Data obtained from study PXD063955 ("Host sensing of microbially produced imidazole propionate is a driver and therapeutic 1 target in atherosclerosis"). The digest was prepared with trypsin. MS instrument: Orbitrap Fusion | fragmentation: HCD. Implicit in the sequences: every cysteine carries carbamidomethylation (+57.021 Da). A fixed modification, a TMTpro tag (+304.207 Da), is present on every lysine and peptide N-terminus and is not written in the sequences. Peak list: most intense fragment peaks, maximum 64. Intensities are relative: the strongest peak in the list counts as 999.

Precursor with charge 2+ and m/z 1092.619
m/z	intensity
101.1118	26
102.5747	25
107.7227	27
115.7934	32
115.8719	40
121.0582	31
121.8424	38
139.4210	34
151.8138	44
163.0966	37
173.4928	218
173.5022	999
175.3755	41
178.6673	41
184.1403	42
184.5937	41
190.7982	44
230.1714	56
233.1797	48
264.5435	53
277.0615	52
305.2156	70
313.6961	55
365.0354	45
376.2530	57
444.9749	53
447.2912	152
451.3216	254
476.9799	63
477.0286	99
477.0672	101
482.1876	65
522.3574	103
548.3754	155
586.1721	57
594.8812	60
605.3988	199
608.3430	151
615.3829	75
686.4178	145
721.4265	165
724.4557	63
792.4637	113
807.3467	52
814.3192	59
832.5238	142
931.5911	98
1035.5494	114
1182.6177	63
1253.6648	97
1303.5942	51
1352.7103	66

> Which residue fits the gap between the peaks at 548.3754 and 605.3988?
It works out to 57.0234, which fits glycine (G) (residue mass 57.0215).

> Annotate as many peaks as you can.
305.2156 intact tag
451.3216 y1
548.3754 y2
605.3988 y3
608.3430 b3
721.4265 b4
792.4637 b5
832.5238 y5
931.5911 y6
1035.5494 b7
1182.6177 b8
1253.6648 b9

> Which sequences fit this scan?
MTALAQDFAVNLGPK
Match confidence: 0.99

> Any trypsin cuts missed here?
None present.

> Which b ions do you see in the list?
b3, b4, b5, b7, b8 and b9.

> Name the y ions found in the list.
y1, y2, y3, y5 and y6.

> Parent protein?
Carnitine O-palmitoyltransferase 1, liver isoform (Cpt1a, P97742), residues 202 to 216.